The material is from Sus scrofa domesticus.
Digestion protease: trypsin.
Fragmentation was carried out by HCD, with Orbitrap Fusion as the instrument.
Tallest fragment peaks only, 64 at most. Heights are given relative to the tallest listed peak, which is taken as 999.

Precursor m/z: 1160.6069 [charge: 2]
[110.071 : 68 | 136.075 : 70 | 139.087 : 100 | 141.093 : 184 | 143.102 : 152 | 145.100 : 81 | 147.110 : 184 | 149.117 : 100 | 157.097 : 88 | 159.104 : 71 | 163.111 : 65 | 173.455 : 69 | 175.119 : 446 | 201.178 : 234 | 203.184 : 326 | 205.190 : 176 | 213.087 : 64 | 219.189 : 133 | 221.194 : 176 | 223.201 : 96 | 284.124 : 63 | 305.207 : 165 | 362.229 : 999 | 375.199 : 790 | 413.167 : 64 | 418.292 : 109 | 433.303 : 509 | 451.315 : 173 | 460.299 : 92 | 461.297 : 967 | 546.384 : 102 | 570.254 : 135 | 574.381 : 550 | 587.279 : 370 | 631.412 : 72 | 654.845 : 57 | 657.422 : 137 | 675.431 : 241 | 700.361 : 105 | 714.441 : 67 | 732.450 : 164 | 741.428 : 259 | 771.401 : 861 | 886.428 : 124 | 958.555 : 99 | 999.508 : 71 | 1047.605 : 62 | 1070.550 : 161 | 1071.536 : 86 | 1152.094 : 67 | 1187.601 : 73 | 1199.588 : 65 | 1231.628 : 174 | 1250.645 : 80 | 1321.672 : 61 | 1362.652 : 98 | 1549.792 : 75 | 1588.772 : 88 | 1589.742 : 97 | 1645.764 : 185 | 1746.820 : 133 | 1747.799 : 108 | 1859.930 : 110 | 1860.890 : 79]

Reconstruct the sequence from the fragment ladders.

Charge 2+ and m/z 1160.6069 put the neutral mass of the precursor at 2319.199 Da.

y ladder, starting at 19.018 for water plus a proton, read from the C-terminus:
y1 175.119: +156.101 = R
y3 375.199: +200.080 = possibly A + E (order not shown)
y5 587.279: +212.080 = possibly D + P (order not shown)
y6 700.361: +113.082 = L/I
y7 771.401: +71.040 = A
y8 886.428: +115.027 = D
y9 999.508: +113.080 = L/I
y10 1070.550: +71.042 = A
y11 1199.588: +129.038 = E
y12 1362.652: +163.064 = Y
y? 1645.764: +283.112 = unidentified residues
y? 1746.820: +101.056 = T
Intact peptide (MH+) less the final y ion: 573.39 = possibly L/I + R, after taking off the terminal +304.21 (order not shown)

b series, read from the N-terminus, beginning at a proton (1.007):
b1 362.229: +361.222 = G with the terminal +304.21
b2 461.297: +99.068 = V
b3 574.381: +113.084 = L/I
b4 675.431: +101.050 = T
b5 732.450: +57.019 = G
b7 958.555: +226.105 = possibly E + P (order not shown)
b9 1250.645: +292.090 = possibly E + Y (order not shown)
b10 1321.672: +71.027 = A
b12 1549.792: +228.120 = possibly D + L/I, or E + V (order not shown)

These steps get as far as [iTRAQ8plex]-GVLTG<gap 226.105>YEALDAL<gap 212.080><gap 200.080>R, leaving the gaps open. Read L as L or I.

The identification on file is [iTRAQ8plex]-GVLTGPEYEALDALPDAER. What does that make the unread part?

226.105 = PE (calculated 226.095)
212.080 = PD (calculated 212.080)
200.080 = AE (calculated 200.080)
Peptide mass: 2319.190 Da (calculated).

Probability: 0.99
Peak annotations: 136.075 imm Y; 175.119 y1+; 213.087 internal-PD; 284.124 internal-GPE; 362.229 b1+; 375.199 y3+; 413.167 internal-PDAE; 433.303 a2+; 461.297 b2+; 546.384 a3+; 570.254 y5-NH3+; 574.381 b3+; 587.279 y5+; 657.422 b4-H2O+; 675.431 b4+; 700.361 y6+; 714.441 b5-H2O+; 732.450 b5+; 771.401 y7+; 886.428 y8+; 958.555 b7+; 999.508 y9+; 1070.550 y10+; 1152.094 prec-NH3++; 1199.588 y11+; 1250.645 b9+; 1321.672 b10+; 1362.652 y12+; 1549.792 b12+; 1588.772 y14+; 1645.764 y15+; 1746.820 y16+; 1859.930 y17+